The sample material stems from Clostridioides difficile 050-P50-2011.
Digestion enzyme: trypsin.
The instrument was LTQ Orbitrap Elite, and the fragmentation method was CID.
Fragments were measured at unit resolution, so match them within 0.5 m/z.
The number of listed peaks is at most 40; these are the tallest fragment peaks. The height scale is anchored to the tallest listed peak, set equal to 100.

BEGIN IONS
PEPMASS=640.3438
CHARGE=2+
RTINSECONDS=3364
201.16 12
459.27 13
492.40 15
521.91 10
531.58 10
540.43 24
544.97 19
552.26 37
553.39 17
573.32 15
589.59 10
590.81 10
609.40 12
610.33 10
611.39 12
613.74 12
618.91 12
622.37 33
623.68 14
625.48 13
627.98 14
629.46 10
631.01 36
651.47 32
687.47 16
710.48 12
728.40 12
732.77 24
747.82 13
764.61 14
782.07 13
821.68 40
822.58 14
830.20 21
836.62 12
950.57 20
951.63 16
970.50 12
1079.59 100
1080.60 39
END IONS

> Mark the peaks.
y4 552.26 | y5 +V 651.47 | y6 +L 764.61 | y7 +G 821.68 | y8 +E 950.57 | y9 +E 1079.59 | y9 2+ 540.43 | b2 +TV 201.16 | b4 +EE 459.27 | b6 +GL 629.46 | b7 +V 728.40 | b9 +EI 970.50 | b6-H2O 611.39 | b7-H2O 710.48 | precursor-H2O 2+ 631.01 | y4 iso1 553.39 | y7 iso1 822.58 | y9 iso1 1080.60

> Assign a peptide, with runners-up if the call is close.
#1 TVEEGLVEIYK, probability 0.99

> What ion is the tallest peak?
m/z: 1079.59 | Ion: y9 | Description: the last 9 residues (EEGLVEIYK), charge 1+